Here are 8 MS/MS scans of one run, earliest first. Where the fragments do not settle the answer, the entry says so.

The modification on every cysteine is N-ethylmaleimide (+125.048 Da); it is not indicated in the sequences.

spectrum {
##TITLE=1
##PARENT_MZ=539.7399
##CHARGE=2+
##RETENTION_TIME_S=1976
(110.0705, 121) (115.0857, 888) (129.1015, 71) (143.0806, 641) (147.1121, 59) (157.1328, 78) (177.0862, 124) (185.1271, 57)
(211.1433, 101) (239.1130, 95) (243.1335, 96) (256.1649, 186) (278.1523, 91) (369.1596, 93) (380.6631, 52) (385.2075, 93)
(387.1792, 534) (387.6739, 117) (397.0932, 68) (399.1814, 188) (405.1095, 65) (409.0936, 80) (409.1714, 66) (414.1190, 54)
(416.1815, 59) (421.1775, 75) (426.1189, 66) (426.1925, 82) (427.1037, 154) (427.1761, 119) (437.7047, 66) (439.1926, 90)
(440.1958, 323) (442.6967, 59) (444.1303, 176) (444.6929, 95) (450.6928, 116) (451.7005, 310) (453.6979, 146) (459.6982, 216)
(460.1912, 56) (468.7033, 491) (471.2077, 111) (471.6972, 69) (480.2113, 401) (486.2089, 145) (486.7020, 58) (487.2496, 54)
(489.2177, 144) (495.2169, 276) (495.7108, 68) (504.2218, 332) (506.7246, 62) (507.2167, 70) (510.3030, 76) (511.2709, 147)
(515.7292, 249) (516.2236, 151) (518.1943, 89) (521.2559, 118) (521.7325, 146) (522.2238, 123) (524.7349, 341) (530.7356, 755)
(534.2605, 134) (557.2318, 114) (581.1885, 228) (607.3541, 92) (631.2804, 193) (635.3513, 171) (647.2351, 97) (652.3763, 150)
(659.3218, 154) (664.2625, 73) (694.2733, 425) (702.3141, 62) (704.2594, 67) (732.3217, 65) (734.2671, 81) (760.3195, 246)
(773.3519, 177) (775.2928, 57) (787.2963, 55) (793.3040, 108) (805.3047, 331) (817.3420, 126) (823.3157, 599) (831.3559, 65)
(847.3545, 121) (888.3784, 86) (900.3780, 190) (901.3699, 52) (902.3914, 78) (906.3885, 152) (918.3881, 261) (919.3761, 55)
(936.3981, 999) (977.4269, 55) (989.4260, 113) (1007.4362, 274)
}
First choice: unknown
Measured neutral mass: 1077.465 Da

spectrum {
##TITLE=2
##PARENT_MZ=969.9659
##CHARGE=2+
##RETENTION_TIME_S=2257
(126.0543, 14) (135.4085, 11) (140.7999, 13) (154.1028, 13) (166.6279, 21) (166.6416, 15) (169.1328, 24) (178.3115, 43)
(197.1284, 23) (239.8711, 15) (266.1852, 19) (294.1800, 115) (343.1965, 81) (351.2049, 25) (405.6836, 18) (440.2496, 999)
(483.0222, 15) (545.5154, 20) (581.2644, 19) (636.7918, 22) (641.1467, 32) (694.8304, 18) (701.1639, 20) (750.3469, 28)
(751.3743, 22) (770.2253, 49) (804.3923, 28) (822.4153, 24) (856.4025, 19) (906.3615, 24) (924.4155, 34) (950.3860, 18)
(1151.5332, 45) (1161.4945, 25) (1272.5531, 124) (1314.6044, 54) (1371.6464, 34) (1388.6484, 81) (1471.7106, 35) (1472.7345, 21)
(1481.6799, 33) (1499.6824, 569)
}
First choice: LNPSTTHASGGQYGQPPVGA (prob. 90%)
Chemical formula: C83H127N25O29
Measured neutral mass: 1937.917 Da
Peptide ends: one end was not made by the enzyme
Ions assigned:
| m/z | ion |
|---|---|
| 169.13 | internal-PV-CO |
| 197.13 | internal-PV |
| 294.18 | internal-PPV |
| 343.20 | y4 |
| 351.20 | internal-PPVG |
| 440.25 | y5 |
| 750.35 | b15^2 |
| 751.37 | b7 |
| 804.39 | b8-H2O |
| 822.42 | b8 |
| 856.40 | y18^2 |
| 1151.53 | b12 |
| 1314.60 | b13 |
| 1481.68 | b15-H2O |
| 1499.68 | b15 |

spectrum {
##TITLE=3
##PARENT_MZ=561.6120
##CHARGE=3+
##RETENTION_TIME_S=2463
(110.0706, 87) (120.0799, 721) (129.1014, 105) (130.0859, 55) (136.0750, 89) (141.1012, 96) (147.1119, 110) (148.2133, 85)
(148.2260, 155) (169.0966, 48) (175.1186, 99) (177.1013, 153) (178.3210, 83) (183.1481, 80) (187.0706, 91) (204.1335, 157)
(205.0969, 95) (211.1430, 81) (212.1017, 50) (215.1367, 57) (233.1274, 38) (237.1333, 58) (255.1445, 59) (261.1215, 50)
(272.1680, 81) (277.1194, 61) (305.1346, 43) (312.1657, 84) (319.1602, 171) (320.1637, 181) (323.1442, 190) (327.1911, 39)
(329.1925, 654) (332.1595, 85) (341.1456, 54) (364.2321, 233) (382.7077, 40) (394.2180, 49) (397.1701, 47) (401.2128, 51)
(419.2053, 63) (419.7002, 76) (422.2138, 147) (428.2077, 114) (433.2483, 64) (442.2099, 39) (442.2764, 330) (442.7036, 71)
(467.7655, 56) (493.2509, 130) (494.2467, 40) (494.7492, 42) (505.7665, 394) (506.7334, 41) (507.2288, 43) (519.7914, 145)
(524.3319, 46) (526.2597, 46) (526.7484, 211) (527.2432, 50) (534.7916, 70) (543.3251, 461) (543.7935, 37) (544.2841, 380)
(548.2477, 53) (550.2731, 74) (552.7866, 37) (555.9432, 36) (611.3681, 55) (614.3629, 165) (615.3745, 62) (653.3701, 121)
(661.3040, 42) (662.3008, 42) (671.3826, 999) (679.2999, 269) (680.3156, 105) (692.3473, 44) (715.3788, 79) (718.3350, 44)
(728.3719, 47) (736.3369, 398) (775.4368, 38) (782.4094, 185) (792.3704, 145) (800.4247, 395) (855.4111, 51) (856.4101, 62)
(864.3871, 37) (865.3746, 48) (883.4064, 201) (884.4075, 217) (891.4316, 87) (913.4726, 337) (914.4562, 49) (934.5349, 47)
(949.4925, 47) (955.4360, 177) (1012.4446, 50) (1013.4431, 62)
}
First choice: GQHVAGEGFEGATLGPR (prob. 99%)
Chemical formula: C72H111N23O24
Measured neutral mass: 1681.814 Da
Peptide ends: one end was not made by the enzyme
Ions assigned:
| m/z | ion |
|---|---|
| 110.07 | immonium H |
| 120.08 | immonium F |
| 175.12 | y1 |
| 177.10 | internal-GF-CO |
| 187.07 | internal-GE |
| 205.10 | internal-GF |
| 215.14 | internal-TL |
| 237.13 | internal-HV |
| 255.14 | y2-NH3 |
| 272.17 | y2 |
| 277.12 | internal-FE |
| 305.13 | b3-H2O |
| 312.17 | y3-NH3 |
| 323.14 | b3 |
| 327.19 | y7-H2O^2 |
| 329.19 | y3 |
| 394.22 | a4 |
| 422.21 | b4 |
| 442.21 | b9^2 |
| 442.28 | y4 |
| 493.25 | b5 |
| 494.25 | y10-NH3^2 |
| 494.75 | y10-NH3^2 isotope |
| 543.33 | y5 |
| 550.27 | b6 |
| 614.36 | y6 |
| 653.37 | y7-H2O |
| 661.30 | b7-H2O |
| 671.38 | y7 |
| 736.34 | b8 |
| 782.41 | y8-H2O |
| 800.42 | y8 |
| 855.41 | a9 |
| 883.41 | b9 |
| 884.41 | b9 isotope |
| 1012.44 | b10 |
| 1013.44 | b10 isotope |

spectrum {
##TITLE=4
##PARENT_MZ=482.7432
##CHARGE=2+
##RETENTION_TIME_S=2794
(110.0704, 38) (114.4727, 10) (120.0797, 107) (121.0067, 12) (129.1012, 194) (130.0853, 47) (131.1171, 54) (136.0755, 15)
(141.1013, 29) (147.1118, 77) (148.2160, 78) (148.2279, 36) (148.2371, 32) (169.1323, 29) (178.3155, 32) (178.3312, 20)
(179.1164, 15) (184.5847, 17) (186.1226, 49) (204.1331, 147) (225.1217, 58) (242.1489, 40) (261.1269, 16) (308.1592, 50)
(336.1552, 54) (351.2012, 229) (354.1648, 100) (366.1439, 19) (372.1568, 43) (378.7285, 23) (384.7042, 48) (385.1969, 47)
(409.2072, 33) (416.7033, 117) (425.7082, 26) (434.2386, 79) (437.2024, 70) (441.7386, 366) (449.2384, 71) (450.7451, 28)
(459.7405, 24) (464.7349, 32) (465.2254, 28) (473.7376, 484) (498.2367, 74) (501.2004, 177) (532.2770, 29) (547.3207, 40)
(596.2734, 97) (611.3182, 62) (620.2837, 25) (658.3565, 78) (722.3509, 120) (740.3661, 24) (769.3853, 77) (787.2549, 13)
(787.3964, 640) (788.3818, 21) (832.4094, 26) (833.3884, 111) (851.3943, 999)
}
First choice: LQ[Ammonia-loss]ELM[Oxidation]FGK (prob. 75%)
Measured neutral mass: 963.472 Da
Ions assigned:
| m/z | ion |
|---|---|
| 120.08 | immonium F |
| 129.10 | y1-H2O |
| 130.09 | y1-NH3 |
| 147.11 | y1 |
| 186.12 | y2-H2O |
| 204.13 | y2 |
| 225.12 | b2 |
| 261.13 | internal-LM[Oxidation] |
| 336.16 | b3-H2O |
| 351.20 | y3 |
| 354.16 | b3 |
| 434.24 | y4-CH4SO |
| 449.24 | b4-H2O |
| 450.75 | precursor-CH4SO^2 |
| 473.74 | precursor-H2O^2 |
| 498.24 | y4 |
| 501.20 | internal-Q[Ammonia-loss]ELM[Oxidation] |
| 547.32 | y5-CH4SO |
| 596.27 | b5-H2O |
| 611.32 | y5 |
| 722.35 | y6-H2O |
| 740.37 | y6 |
| 787.40 | y7-CH4SO |
| 833.39 | y7-H2O |
| 851.39 | y7 |

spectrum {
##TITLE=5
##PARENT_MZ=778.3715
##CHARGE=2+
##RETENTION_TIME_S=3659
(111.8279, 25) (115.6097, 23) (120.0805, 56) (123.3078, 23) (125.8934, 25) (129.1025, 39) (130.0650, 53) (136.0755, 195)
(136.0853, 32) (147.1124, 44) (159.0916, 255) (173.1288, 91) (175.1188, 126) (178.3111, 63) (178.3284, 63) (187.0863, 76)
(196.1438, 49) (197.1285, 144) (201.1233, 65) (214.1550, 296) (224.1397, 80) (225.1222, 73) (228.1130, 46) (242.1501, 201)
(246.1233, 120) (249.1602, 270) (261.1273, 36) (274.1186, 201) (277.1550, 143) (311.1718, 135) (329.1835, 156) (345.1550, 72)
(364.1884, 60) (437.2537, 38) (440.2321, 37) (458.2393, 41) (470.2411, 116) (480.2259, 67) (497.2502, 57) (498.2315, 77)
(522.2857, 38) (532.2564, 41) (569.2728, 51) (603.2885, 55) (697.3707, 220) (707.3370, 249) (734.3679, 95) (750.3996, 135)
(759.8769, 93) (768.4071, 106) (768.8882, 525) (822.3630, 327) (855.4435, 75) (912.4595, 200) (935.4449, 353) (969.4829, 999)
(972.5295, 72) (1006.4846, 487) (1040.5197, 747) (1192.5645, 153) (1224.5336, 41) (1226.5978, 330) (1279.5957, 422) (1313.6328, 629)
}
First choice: YLSWALDSTSQER (prob. 99%)
Chemical formula: C68H102N18O24
Measured neutral mass: 1554.728 Da
Peptide ends: one end was not made by the enzyme
Ions assigned:
| m/z | ion |
|---|---|
| 136.08 | immonium Y |
| 159.09 | immonium W |
| 175.12 | y1 |
| 249.16 | a2 |
| 277.16 | b2 |
| 345.16 | internal-SWA |
| 364.19 | b3 |
| 458.24 | internal-LSWA |
| 532.26 | b4-H2O |
| 707.34 | y6 |
| 822.36 | y7 |
| 935.44 | y8 |
| 1006.48 | y9 |
| 1192.56 | y10 |
| 1279.60 | y11 |

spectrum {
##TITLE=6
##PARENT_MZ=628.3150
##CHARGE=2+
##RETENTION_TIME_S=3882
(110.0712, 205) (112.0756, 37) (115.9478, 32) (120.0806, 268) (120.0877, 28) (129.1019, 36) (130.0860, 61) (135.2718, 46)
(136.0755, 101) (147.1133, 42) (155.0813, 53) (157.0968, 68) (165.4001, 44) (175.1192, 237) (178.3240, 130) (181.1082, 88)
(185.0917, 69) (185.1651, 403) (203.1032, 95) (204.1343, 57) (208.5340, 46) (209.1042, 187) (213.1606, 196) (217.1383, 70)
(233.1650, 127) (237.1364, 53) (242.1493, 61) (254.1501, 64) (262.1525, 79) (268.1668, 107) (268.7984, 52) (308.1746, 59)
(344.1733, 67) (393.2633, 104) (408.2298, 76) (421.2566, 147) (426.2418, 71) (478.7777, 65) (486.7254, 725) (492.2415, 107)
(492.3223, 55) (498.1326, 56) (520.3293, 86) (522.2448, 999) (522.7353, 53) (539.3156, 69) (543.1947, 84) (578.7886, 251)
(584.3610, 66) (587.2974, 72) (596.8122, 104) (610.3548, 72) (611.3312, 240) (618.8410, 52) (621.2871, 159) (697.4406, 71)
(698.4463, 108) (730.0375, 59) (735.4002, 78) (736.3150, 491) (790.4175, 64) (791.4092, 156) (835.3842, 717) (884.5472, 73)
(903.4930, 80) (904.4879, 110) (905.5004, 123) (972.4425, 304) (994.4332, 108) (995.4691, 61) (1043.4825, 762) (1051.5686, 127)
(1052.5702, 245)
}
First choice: VIAHVDEWMR (prob. 99%)
Chemical formula: C56H86N16O15S
Measured neutral mass: 1254.615 Da
Peptide ends: one end was not made by the enzyme
Ions assigned:
| m/z | ion |
|---|---|
| 110.07 | immonium H |
| 175.12 | y1 |
| 181.11 | internal-AH-CO |
| 185.17 | a2 |
| 209.10 | internal-AH |
| 213.16 | b2 |
| 237.14 | internal-HV |
| 308.17 | internal-AHV |
| 393.26 | a4 |
| 421.26 | b4 |
| 486.73 | y7^2 |
| 492.24 | y3 |
| 520.33 | b5 |
| 522.24 | y8^2 |
| 578.79 | y9^2 |
| 621.29 | y4 |
| 736.32 | y5 |
| 835.38 | y6 |
| 972.44 | y7 |
| 1043.48 | y8 |

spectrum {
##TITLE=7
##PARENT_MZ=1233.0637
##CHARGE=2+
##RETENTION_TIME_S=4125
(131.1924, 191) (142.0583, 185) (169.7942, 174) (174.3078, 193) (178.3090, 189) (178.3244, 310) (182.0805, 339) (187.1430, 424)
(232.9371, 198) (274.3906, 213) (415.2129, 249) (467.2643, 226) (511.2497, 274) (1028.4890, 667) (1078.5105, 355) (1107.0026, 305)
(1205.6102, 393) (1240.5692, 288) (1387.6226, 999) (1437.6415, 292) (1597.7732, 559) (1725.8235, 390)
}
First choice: TIAEYNAQHPDFPLQGDSVEAY (prob. 90%)
Chemical formula: C110H157N27O38
Measured neutral mass: 2464.113 Da
Peptide ends: one end was not made by the enzyme
Ions assigned:
| m/z | ion |
|---|---|
| 182.08 | y1 |
| 187.14 | a2 |
| 415.21 | b4 |
| 511.25 | internal-PLQGD |
| 1028.49 | b9 |
| 1078.51 | y10 |
| 1107.00 | b20^2 |
| 1240.57 | b11 |
| 1387.62 | b12 |
| 1437.64 | y13 |
| 1597.77 | b14 |
| 1725.82 | b15 |

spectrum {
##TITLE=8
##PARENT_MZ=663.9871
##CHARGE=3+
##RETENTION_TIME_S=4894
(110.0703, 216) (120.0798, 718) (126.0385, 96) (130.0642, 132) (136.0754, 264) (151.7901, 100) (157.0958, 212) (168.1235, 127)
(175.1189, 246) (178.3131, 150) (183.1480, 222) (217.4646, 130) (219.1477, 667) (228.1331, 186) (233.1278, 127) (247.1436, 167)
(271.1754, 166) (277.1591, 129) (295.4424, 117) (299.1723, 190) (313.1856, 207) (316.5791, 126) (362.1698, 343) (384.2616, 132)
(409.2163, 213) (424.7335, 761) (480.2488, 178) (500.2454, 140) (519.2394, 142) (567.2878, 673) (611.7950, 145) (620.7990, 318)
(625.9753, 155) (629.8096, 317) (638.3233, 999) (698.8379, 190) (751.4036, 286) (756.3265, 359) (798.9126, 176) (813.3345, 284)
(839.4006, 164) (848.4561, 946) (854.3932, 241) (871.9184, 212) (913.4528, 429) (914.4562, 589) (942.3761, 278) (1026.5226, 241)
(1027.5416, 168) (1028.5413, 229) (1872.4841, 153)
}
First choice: VFDVDGVGELSPIASAYAR + an aluminium ion in place of three protons (+23.958 Da) (site open) (prob. 90%)
Measured neutral mass: 1988.939 Da
Ions assigned:
| m/z | ion |
|---|---|
| 120.08 | immonium F |
| 136.08 | immonium Y |
| 157.10 | internal-GV |
| 175.12 | y1 |
| 219.15 | a2 |
| 247.14 | b2 |
| 362.17 | b3 |
| 409.22 | y3 |
| 424.73 | y8^2 |
| 480.25 | y4 |
| 567.29 | y5 |
| 638.32 | y6 |
| 751.40 | y7 |
| 813.33 | b8 |
| 848.46 | y8 |
| 942.38 | b9 |

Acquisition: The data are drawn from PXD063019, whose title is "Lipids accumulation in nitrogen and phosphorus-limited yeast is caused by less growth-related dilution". Organisms in this study: Yarrowia lipolytica and Rhodotorula toruloides. Experimental condition: strain: IFO0880; material: cells; method: label-free data-dependent acquisition, Orbitrap Fusion Lumos. Digest: trypsin. For these spectra the fragmentation method was HCD.